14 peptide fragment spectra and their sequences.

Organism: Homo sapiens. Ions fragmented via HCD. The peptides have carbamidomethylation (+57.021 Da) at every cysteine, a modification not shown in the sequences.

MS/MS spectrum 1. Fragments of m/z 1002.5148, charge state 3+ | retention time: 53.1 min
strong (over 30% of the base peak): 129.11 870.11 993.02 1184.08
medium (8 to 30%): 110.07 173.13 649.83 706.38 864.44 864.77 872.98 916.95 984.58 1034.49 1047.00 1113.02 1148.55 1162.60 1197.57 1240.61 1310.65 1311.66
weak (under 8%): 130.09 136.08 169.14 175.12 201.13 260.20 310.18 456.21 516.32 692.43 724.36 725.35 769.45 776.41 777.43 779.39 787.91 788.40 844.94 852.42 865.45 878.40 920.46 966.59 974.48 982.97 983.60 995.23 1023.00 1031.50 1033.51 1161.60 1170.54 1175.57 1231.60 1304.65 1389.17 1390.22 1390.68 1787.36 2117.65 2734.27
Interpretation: LKRKIAAYDEEIQHLYEEMEQQIK (fairly high)
Theoretical neutral mass: 3004.5328 Da; Cleavages seen: 15 of 23
Explained peaks: 110.07 = immonium H, 129.11 = y1-H2O, 130.09 = y1-NH3, 136.08 = immonium Y, 260.20 = y2, 516.32 = y4, 724.36 = y11²⁺, 776.41 = y6, 779.39 = y12-H2O²⁺, 788.40 = y12²⁺, 844.94 = y13²⁺, 1031.50 = y16²⁺, 1034.49 = y8, 1113.02 = y17²⁺, 1148.55 = y18²⁺, 1184.08 = y19²⁺, 1197.57 = y9, 1231.60 = y20-H2O²⁺, 1240.61 = y20²⁺, 1304.65 = y21²⁺, 1310.65 = y10, 1311.66 = y10 isotope

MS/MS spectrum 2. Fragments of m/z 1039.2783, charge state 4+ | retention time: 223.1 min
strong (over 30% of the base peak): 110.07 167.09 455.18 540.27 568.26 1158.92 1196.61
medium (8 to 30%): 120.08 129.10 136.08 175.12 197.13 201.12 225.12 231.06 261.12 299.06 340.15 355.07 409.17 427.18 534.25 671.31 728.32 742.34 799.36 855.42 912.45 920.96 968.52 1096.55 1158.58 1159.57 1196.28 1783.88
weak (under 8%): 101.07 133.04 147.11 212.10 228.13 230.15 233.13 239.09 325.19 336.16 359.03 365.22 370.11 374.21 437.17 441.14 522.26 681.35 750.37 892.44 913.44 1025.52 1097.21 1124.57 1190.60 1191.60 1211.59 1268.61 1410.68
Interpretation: (pyro)-QIDDILSVASVRPAVLQVECHPYLAQNELIAHCQARG (fairly high)
Theoretical neutral mass: 4153.0837 Da; Cleavages seen: 13 of 36
Explained peaks: 101.07 = immonium Q, 110.07 = immonium H, 133.04 = immonium C(cam), 136.08 = immonium Y, 197.13 = a2, 201.12 = internal-LS, 225.12 = b2, 228.13 = internal-QV, 231.06 = internal-DD, 233.13 = internal-PY-CO, 261.12 = internal-PY, 340.15 = b3, 427.18 = a4, 437.17 = b4-H2O, 455.18 = b4, 540.27 = a5, 568.26 = b5, 681.35 = b6, 728.32 = y6, 750.37 = b7-H2O, 799.36 = y7, 912.45 = y8, 920.96 = y16²⁺, 1025.52 = b10, 1096.55 = y29³⁺, 1124.57 = b11, 1158.58 = y31³⁺, 1158.92 = y31³⁺ isotope, 1196.28 = y32³⁺, 1196.61 = y32³⁺ isotope, 1268.61 = y11

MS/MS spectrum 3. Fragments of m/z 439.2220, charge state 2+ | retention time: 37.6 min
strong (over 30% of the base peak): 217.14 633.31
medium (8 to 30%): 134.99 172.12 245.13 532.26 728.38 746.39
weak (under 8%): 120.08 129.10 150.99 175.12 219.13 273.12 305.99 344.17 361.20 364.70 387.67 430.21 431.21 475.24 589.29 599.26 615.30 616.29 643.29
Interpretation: MLTGNWR (high)
Theoretical neutral mass: 876.4276 Da; Cleavages seen: 6 of 6
Explained peaks: 175.12 = y1, 217.14 = a2, 245.13 = b2, 273.12 = internal-TGN, 344.17 = y2-NH3, 361.20 = y2, 364.70 = y6-H2O²⁺, 430.21 = parent-H2O²⁺, 475.24 = y3, 532.26 = y4, 615.30 = y5-H2O, 616.29 = y5-NH3, 633.31 = y5, 728.38 = y6-H2O, 746.39 = y6

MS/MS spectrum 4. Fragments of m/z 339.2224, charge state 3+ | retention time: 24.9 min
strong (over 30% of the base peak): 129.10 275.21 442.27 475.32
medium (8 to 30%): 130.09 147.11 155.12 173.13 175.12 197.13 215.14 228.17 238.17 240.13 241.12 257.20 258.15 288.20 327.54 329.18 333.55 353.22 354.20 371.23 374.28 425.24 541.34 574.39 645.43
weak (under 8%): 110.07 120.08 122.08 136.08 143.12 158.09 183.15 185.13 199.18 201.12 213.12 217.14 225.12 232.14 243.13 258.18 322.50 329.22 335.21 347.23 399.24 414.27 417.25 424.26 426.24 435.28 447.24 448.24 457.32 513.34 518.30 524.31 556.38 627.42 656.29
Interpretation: KEIAVTVKK (high)
Theoretical neutral mass: 1014.6437 Da; Cleavages seen: 7 of 8
Explained peaks: 129.10 = y1-H2O, 130.09 = y1-NH3, 147.11 = y1, 173.13 = internal-VT-CO, 185.13 = internal-IA, 201.12 = internal-VT, 213.12 = b4-NH3²⁺, 215.14 = internal-EI-CO, 225.12 = internal-EI-H2O, 228.17 = internal-VK, 238.17 = y4²⁺, 240.13 = b2-H2O, 241.12 = b2-NH3, 243.13 = internal-EI, 257.20 = y2-H2O, 258.15 = b2, 258.18 = y2-NH3, 275.21 = y2, 329.22 = internal-TVK, 333.55 = parent-NH3³⁺, 353.22 = b3-H2O, 354.20 = b3-NH3, 371.23 = b3, 374.28 = y3, 414.27 = a4, 424.26 = b4-H2O, 425.24 = b4-NH3, 435.28 = b8²⁺, 442.27 = b4, 457.32 = y4-H2O, 475.32 = y4, 513.34 = a5, 524.31 = b5-NH3, 541.34 = b5, 556.38 = y5-H2O, 574.39 = y5, 627.42 = y6-H2O, 645.43 = y6

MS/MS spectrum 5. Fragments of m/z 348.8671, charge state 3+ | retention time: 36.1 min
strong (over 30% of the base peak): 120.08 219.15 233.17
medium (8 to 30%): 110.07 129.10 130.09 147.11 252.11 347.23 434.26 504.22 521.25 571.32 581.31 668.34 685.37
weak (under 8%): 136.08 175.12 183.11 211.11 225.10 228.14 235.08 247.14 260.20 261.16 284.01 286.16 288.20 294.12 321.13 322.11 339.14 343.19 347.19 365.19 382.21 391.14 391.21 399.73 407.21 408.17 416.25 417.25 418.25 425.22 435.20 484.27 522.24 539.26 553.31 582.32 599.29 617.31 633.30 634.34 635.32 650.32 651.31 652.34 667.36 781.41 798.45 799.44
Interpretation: VFLNHSSLK (high)
Theoretical neutral mass: 1043.5764 Da; Cleavages seen: 7 of 8
Explained peaks: 110.07 = immonium H, 120.08 = immonium F, 129.10 = y1-H2O, 130.09 = y1-NH3, 147.11 = y1, 219.15 = a2, 225.10 = internal-HS, 228.14 = internal-LN, 233.17 = internal-FL-CO, 247.14 = b2, 252.11 = internal-NH, 260.20 = y2, 261.16 = internal-FL, 286.16 = y5²⁺, 321.13 = internal-NHS-H2O, 339.14 = internal-NHS, 343.19 = y6²⁺, 347.23 = y3, 365.19 = internal-LNH, 391.21 = y7-NH3²⁺, 399.73 = y7²⁺, 416.25 = y4-H2O, 425.22 = internal-HSSL, 434.26 = y4, 553.31 = y5-H2O, 571.32 = y5, 667.36 = y6-H2O, 668.34 = y6-NH3, 685.37 = y6, 798.45 = y7

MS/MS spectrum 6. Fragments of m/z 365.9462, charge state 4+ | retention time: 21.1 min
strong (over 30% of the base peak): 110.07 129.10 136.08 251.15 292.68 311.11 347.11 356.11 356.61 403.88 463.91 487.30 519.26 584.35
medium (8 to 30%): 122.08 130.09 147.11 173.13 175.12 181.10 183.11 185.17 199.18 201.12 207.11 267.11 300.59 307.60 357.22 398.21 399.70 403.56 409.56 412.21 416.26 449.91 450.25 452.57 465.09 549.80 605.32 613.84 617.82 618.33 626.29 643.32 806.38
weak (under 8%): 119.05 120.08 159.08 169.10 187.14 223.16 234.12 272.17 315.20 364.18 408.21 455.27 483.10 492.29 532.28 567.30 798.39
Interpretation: AYQDRDKPAQIR (high)
Theoretical neutral mass: 1459.7532 Da; Cleavages seen: 8 of 11
Explained peaks: 136.08 = immonium Y, 175.12 = y1, 207.11 = a2, 292.68 = y5²⁺, 409.56 = y10³⁺, 416.26 = y3, 463.91 = y11³⁺, 487.30 = y4, 492.29 = y8²⁺, 549.80 = y9²⁺, 584.35 = y5, 605.32 = y10-NH3²⁺, 613.84 = y10²⁺

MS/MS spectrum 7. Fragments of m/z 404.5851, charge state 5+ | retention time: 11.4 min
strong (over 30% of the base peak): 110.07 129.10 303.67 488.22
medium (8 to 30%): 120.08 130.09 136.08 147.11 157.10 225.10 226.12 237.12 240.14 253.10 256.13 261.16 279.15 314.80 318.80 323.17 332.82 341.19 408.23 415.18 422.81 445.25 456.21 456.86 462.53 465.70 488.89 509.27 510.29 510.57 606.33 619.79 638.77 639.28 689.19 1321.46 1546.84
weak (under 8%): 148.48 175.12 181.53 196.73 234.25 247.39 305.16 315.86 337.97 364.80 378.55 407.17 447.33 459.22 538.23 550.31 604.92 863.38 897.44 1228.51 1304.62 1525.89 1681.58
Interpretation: (pyro)-QKTDTSHHDQDHPTFNK (high)
Theoretical neutral mass: 2017.8878 Da; Cleavages seen: 12 of 16
Explained peaks: 110.07 = immonium H, 120.08 = immonium F, 129.10 = y1-H2O, 130.09 = y1-NH3, 147.11 = y1, 225.10 = internal-SH, 240.14 = b2, 253.10 = internal-HD, 261.16 = y2, 303.67 = y5²⁺, 323.17 = b3-H2O, 341.19 = b3, 408.23 = y3, 456.21 = b4, 459.22 = y11³⁺, 488.22 = y12³⁺, 509.27 = y4, 606.33 = y5, 619.79 = y10²⁺, 638.77 = b11²⁺, 639.28 = b11²⁺ isotope

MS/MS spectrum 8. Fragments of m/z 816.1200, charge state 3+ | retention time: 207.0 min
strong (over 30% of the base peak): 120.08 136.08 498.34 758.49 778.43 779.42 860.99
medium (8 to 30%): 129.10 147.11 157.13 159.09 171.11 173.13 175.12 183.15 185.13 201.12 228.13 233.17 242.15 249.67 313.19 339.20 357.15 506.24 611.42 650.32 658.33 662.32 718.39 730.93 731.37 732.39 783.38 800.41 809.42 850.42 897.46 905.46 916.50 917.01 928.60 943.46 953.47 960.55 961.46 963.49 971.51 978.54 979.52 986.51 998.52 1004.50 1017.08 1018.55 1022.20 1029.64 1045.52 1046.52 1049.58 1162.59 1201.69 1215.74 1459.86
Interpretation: (ac)-NTRIAQPGDHVSVTGIFLPILR (fairly high)
Theoretical neutral mass: 2445.3492 Da; Cleavages seen: 10 of 21
Explained peaks: 120.08 = immonium F, 175.12 = y1, 249.67 = y4²⁺, 313.19 = internal-IAQ, 498.34 = y4, 506.24 = internal-PGDHV, 611.42 = y5, 758.49 = y6, 860.99 = y16²⁺, 916.50 = y17-NH3²⁺, 928.60 = y8, 960.55 = y18²⁺, 1017.08 = y19²⁺, 1029.64 = y9, 1215.74 = y11

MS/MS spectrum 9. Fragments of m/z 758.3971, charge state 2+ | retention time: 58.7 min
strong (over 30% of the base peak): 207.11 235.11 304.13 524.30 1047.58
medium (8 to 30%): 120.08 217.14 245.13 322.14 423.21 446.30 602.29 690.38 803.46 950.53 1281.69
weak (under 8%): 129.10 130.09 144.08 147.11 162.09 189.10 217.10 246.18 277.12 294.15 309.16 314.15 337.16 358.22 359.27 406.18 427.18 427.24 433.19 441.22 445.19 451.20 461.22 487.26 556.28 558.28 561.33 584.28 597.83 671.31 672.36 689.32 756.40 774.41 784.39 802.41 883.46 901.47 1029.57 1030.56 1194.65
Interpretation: SFSFPFLEDSLVK (high)
Theoretical neutral mass: 1514.7657 Da; Cleavages seen: 11 of 12
Explained peaks: 120.08 = immonium F, 129.10 = y1-H2O, 130.09 = y1-NH3, 147.11 = y1, 207.11 = a2, 217.10 = b2-H2O, 217.14 = internal-FP-CO, 235.11 = b2, 245.13 = internal-FP, 246.18 = y2, 294.15 = a3, 304.13 = b3-H2O, 322.14 = b3, 358.22 = internal-PFL, 359.27 = y3, 445.19 = internal-LEDS, 446.30 = y4, 451.20 = b4-H2O, 487.26 = internal-PFLE, 524.30 = y9²⁺, 561.33 = y5, 597.83 = y10²⁺, 602.29 = internal-PFLED, 672.36 = y6-H2O, 689.32 = internal-PFLEDS, 690.38 = y6, 803.46 = y7, 950.53 = y8, 1029.57 = y9-H2O, 1030.56 = y9-NH3, 1047.58 = y9, 1194.65 = y10, 1281.69 = y11

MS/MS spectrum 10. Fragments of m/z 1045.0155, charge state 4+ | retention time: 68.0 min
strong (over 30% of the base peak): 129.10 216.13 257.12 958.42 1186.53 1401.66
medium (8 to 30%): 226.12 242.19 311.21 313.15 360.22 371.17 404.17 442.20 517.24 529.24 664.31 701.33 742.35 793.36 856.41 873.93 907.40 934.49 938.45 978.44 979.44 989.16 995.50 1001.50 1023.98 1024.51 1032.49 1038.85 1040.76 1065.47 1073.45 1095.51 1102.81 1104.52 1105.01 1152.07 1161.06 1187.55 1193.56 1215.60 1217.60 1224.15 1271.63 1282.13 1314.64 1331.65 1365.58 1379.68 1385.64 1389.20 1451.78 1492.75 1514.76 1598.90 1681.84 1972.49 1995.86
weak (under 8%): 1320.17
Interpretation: KICDFENASKPQSIQESTGSIIEVLSKIDSEGGVSANHT with an M+1 precursor (fairly high)
Theoretical neutral mass: 4175.0328 Da; Cleavages seen: 27 of 38
Explained peaks: 216.13 = internal-SK, 226.12 = internal-PQ, 242.19 = b2, 257.12 = y2, 313.15 = internal-PQS, 371.17 = y3, 442.20 = y4, 517.24 = b4, 529.24 = y5, 664.31 = b5, 701.33 = y14²⁺, 742.35 = y8, 793.36 = b6, 873.93 = b15²⁺, 907.40 = b7, 938.45 = b16²⁺, 958.42 = y10, 978.44 = b8, 979.44 = b8 isotope, 1023.98 = b18-NH3²⁺, 1032.49 = b18²⁺, 1065.47 = b9, 1073.45 = y11, 1095.51 = b20-H2O²⁺, 1104.52 = b20²⁺, 1152.07 = b21-H2O²⁺, 1161.06 = b21²⁺, 1186.53 = y12, 1193.56 = b10, 1215.60 = y24²⁺, 1217.60 = b22²⁺, 1282.13 = b23²⁺, 1314.64 = y13, 1331.65 = b24²⁺, 1379.68 = y27²⁺, 1401.66 = y14, 1514.76 = y15

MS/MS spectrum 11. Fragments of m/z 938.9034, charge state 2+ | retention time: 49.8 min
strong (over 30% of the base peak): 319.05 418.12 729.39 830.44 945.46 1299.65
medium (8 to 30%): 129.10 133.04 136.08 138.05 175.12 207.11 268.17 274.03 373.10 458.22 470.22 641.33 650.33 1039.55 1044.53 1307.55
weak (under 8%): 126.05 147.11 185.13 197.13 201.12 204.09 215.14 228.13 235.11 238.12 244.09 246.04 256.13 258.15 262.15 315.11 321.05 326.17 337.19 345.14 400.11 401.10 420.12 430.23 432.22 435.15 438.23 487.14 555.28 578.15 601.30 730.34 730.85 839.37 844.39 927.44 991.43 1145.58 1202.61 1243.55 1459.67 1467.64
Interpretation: (carb)-N(deam)CVCPGTVDTPSLQER (fairly high) or (carb)-NCVCPGTVDTPSLQER with an M+1 precursor (very low)
The extra dalton could be deamidation or an isotope peak.
Theoretical neutral mass: 1875.8091 Da; Cleavages seen: 10 of 15
Explained peaks (top candidate): 133.04 = immonium C(cam), 175.12 = y1, 238.12 = internal-PGT-H2O, 256.13 = internal-PGT, 258.15 = internal-GTV, 315.11 = internal-CPG, 432.22 = y3, 458.22 = internal-SLQE, 470.22 = internal-PGTVD, 641.33 = y12-H2O²⁺, 650.33 = y12²⁺, 729.39 = y6, 730.34 = y13²⁺, 730.85 = y13²⁺ isotope, 830.44 = y7, 927.44 = y8-H2O, 945.46 = y8, 1044.53 = y9, 1145.58 = y10, 1202.61 = y11, 1299.65 = y12, 1459.67 = y13

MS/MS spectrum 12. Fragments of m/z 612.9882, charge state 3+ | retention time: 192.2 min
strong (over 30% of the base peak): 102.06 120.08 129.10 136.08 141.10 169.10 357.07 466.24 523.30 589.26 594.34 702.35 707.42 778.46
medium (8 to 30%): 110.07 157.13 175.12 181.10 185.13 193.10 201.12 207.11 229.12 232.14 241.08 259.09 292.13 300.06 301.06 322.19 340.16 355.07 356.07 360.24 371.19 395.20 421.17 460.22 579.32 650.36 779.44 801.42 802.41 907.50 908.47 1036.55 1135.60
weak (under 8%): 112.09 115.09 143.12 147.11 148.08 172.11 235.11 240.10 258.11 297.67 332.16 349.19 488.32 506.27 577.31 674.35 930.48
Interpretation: PAYQELVEEAIAYGRK (high)
Theoretical neutral mass: 1835.9418 Da; Cleavages seen: 13 of 15
Explained peaks: 102.06 = immonium E, 112.09 = immonium R-NH3, 129.10 = y1-H2O, 136.08 = immonium Y, 141.10 = a2, 147.11 = y1, 157.13 = internal-AI-CO, 169.10 = b2, 172.11 = y3-NH3²⁺, 185.13 = internal-AI, 201.12 = internal-VE-CO, 207.11 = internal-AY-CO, 229.12 = internal-VE, 235.11 = internal-AY, 240.10 = internal-QE-H2O, 241.08 = internal-EE-H2O, 258.11 = internal-QE, 259.09 = internal-EE, 292.13 = internal-YQ, 297.67 = y5²⁺, 332.16 = b3, 360.24 = y3, 371.19 = internal-QEL, 421.17 = internal-YQE, 460.22 = b4, 506.27 = y4-NH3, 523.30 = y4, 577.31 = y5-NH3, 589.26 = b5, 594.34 = y5, 674.35 = a6, 702.35 = b6, 707.42 = y6, 778.46 = y7, 801.42 = b7, 907.50 = y8, 1036.55 = y9

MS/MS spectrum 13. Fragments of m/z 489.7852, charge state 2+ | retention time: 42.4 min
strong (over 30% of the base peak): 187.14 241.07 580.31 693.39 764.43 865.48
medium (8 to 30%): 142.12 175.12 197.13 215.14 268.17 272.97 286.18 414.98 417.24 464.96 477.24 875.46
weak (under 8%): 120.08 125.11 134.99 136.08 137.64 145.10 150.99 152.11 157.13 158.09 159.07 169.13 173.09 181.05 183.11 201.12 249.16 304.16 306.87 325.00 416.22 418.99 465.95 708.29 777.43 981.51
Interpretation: LTALYLER (high)
Theoretical neutral mass: 977.5546 Da; Cleavages seen: 7 of 7
Explained peaks: 136.08 = immonium Y, 145.10 = internal-TA-CO, 158.09 = y1-NH3, 173.09 = internal-TA, 175.12 = y1, 187.14 = a2, 197.13 = b2-H2O, 215.14 = b2, 268.17 = b3-H2O, 286.18 = b3, 304.16 = y2, 417.24 = y3, 580.31 = y4, 693.39 = y5, 764.43 = y6, 865.48 = y7

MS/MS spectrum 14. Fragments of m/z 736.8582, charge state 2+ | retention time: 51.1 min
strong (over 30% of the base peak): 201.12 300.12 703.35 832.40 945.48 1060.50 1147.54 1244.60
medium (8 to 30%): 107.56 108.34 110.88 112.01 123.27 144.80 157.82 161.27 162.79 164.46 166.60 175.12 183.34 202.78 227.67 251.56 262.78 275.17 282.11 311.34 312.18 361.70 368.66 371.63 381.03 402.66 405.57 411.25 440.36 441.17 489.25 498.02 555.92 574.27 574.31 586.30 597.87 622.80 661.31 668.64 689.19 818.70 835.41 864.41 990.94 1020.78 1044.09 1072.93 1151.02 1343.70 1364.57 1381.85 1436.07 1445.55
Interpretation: DLPSDIEEYVHR (high)
Theoretical neutral mass: 1471.6943 Da; Cleavages seen: 10 of 11
Explained peaks: 175.12 = y1, 201.12 = a2, 282.11 = internal-PSD-H2O, 300.12 = internal-PSD, 312.18 = y2, 411.25 = y3, 574.27 = y9²⁺, 574.31 = y4, 622.80 = y10²⁺, 703.35 = y5, 832.40 = y6, 945.48 = y7, 1060.50 = y8, 1147.54 = y9, 1244.60 = y10